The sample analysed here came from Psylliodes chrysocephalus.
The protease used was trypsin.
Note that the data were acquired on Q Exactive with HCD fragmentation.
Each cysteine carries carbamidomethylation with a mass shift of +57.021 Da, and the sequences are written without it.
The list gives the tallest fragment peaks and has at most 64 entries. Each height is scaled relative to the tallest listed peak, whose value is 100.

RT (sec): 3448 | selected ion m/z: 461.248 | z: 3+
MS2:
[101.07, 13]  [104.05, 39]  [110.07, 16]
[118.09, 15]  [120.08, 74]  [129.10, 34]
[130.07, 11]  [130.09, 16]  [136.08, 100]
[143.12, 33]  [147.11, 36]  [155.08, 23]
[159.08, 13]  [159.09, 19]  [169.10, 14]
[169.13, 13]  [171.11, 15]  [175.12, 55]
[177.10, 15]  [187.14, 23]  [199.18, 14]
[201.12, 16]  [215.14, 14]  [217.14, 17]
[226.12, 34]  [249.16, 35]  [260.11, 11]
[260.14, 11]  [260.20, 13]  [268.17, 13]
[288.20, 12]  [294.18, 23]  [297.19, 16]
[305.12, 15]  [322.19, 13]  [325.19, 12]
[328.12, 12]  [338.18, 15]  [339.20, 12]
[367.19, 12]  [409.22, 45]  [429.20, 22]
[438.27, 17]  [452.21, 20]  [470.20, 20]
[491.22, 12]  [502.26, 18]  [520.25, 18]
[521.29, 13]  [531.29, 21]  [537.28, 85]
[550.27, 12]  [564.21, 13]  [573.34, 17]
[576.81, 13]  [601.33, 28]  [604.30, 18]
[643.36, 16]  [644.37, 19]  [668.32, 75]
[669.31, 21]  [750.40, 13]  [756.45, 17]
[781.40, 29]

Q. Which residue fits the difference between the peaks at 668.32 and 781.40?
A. The difference is 113.08, which corresponds to leucine or isoleucine (L/I), residue mass 113.08.

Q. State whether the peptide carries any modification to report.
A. None to report.

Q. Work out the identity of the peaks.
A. 101.07 immonium Q, 104.05 immonium M, 136.08 immonium Y, 175.12 y1, 226.12 internal-GPA, 249.16 a2, 268.17 internal-LGP, 325.19 internal-GPAV, 338.18 y2, 339.20 internal-LGPA, 409.22 y3, 502.26 b5, 520.25 y4-NH3, 537.28 y4, 573.34 a6, 601.33 b6, 668.32 y5, 781.40 y6

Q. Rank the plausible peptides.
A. YLGPAVLMQAYR (near certain, 99%)